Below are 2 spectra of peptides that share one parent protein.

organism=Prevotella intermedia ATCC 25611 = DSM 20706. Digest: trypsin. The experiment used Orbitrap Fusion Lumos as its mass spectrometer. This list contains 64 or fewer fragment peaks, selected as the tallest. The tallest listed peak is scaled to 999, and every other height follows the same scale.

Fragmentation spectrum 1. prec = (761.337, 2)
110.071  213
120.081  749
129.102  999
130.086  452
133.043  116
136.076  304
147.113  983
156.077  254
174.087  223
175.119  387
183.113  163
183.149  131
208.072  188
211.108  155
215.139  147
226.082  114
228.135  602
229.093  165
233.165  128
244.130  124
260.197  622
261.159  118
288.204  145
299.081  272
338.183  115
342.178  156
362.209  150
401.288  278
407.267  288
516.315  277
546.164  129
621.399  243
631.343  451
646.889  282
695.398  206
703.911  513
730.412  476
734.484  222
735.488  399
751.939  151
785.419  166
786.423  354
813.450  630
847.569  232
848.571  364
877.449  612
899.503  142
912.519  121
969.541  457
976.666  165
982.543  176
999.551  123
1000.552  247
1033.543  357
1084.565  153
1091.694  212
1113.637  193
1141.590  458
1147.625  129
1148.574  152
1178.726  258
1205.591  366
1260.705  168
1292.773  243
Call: (ac)-NC(cam)GDGVM(ox)VDDIIR
Assignment confidence: 90%
Runners-up: n/a
Assignments: immonium C(cam) 133.043, y1 175.119, y2 288.204, b2-18 299.081, y3 401.288, y4 516.315, b5 546.164, y5 631.343, y6 730.412, y7-64 813.450, y7 877.449, y8-64 912.519, y9-64 969.541, y9 1033.543, y10-64 1084.565, y11-64 1141.590, y10 1148.574, y11 1205.591

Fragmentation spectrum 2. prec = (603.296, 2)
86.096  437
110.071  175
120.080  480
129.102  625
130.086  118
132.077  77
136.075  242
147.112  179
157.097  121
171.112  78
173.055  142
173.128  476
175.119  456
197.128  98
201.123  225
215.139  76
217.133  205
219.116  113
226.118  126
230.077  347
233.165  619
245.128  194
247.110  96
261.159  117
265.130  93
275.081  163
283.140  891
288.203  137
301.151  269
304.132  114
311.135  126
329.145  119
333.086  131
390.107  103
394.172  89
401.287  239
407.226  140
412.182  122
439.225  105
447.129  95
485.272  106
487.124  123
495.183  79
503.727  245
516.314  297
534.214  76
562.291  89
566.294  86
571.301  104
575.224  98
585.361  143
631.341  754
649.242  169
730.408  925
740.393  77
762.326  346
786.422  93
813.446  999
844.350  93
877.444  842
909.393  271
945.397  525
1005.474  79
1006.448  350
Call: GDGVM(ox)VDDIIR
Assignment confidence: 99%
Runners-up: n/a
Assignments: immonium L/I 86.096, b2 173.055, y1 175.119, b3 230.077, y2 288.203, a4 301.151, internal-GVM(ox) 304.132, b4-18 311.135, b4 329.145, y3 401.287, y7-64^2 407.226, b5-64 412.182, y7^2 439.225, y4 516.314, y5 631.341, y6 730.408, y7-64 813.446, y7 877.444

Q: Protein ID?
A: Formate acetyltransferase (pflB, A0A2D3LN74).

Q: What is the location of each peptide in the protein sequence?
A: NCGDGVMVDDIIR (199-211), GDGVMVDDIIR (201-211).

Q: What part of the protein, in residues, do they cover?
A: The sequence coverage is 13 of 748 residues, equal to 2%.